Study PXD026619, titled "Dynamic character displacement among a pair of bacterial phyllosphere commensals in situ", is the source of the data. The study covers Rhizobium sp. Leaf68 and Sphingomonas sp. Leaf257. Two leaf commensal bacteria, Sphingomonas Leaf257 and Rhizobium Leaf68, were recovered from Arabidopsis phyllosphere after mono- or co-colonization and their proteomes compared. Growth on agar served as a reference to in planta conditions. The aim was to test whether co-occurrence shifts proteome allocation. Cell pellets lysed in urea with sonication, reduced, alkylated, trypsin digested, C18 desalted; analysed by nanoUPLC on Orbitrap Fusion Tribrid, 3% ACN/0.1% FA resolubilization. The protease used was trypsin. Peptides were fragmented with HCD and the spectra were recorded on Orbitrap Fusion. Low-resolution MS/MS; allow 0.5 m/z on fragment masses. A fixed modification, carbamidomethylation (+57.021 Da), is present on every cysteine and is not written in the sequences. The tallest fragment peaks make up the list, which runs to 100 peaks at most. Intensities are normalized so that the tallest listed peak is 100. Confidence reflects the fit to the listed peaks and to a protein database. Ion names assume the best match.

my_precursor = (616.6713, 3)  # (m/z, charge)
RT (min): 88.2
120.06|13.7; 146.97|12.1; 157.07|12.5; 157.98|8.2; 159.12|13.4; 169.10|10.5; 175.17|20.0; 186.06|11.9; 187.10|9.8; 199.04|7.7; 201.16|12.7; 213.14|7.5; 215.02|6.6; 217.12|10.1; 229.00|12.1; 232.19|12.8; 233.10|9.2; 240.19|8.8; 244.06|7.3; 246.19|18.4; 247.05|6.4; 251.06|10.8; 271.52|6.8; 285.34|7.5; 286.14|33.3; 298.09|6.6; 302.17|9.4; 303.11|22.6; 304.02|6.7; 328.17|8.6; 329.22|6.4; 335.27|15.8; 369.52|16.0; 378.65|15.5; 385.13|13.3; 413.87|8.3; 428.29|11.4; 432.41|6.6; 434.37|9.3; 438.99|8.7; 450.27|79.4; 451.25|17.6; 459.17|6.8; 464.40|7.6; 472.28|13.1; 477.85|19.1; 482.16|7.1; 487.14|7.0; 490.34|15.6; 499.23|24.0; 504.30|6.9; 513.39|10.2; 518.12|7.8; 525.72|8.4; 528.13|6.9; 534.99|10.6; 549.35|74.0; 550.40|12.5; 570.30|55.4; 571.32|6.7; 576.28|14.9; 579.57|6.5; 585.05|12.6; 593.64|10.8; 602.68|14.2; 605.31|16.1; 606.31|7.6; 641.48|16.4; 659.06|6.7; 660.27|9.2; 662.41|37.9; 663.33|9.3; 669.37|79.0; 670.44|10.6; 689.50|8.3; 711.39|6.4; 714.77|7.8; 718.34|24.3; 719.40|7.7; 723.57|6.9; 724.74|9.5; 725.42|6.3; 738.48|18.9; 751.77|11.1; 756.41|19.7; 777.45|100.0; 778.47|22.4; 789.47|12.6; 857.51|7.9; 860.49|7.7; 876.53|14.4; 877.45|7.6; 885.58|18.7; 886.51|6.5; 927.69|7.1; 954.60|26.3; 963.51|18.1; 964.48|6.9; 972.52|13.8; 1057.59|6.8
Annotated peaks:
  175.17 y1 +R
  232.19 y2 +G
  303.11 y3 +A
  450.27 y4 +F
  549.35 y5 +V
  662.41 y6 +I
  777.45 y7 +D
  876.53 y8 +V
  438.99 y8 2+
  963.51 y9 +S
  428.29 b4
  499.23 b5 +A
  570.30 b6 +A
  669.37 b7 +V
  335.27 b7 2+
  756.41 b8 +S
  972.52 b10 +ES
  157.07 y1-H2O
  240.19 b2-H2O
  298.09 b3-NH3
  434.37 b9-H2O 2+
  286.14 b6 2+ or y3-NH3
  641.48 b13-H2O 2+ or a7
  120.06 F immonium
  451.25 y4 isotope
  550.40 y5 isotope
  571.32 b6 isotope
  663.33 y6 isotope
  670.44 b7 isotope
  778.47 y7 isotope
  877.45 y8 isotope
  964.48 y9 isotope
Rank 1: RTGLAAVSESVDIVFAGR, probability 0.99
Cleavages seen: 14 of 17
Source protein: Translocation/assembly module TamB domain-containing protein (N4G62_08225, A0ABU5LPZ6)
Protein positions: 918-935
Order taken from the database: R1-L4